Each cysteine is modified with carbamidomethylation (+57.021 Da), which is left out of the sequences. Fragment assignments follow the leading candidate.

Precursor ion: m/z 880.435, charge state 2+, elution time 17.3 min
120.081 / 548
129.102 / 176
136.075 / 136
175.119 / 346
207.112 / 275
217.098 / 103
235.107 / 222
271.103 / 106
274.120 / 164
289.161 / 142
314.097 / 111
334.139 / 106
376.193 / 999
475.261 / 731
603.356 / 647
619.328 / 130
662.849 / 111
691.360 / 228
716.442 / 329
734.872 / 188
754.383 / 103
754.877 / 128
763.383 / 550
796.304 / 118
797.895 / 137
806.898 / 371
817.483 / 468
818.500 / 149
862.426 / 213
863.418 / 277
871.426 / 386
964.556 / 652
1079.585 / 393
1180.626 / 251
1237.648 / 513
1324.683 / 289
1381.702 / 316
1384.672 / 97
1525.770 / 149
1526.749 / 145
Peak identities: 175.119 -> y1, 1237.648 -> y10, 619.328 -> y10^2, 1324.683 -> y11, 662.849 -> y11^2, 1381.702 -> y12, 691.360 -> y12^2, 734.872 -> y13^2, 1525.770 -> y14, 763.383 -> y14^2, 806.898 -> y15^2, 235.107 -> b2, 754.383 -> y14-H2O^2, 797.895 -> y15-H2O^2, 217.098 -> b2-H2O, 274.120 -> b3-H2O, 207.112 -> a2, 871.426 -> prec-H2O^2, 120.081 -> F immonium
Best hit: FSGSGSRTDFTLEISR
Match probability: 90%
Modified residues: none
Formula: C75H118N22O27
Share of listed intensity explained: 45%
Bonds covered: 7 of 15
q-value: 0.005
Stretches of unproven order: R7-S15

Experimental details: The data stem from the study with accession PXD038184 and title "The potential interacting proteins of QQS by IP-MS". The sample analysed here came from Arabidopsis thaliana. Conditions of this sample: material: anthers; time: flower stage 12-15; extract: immunoprecipitate. Peptides were generated by digestion with trypsin. MS instrument: LTQ | fragmentation: HCD.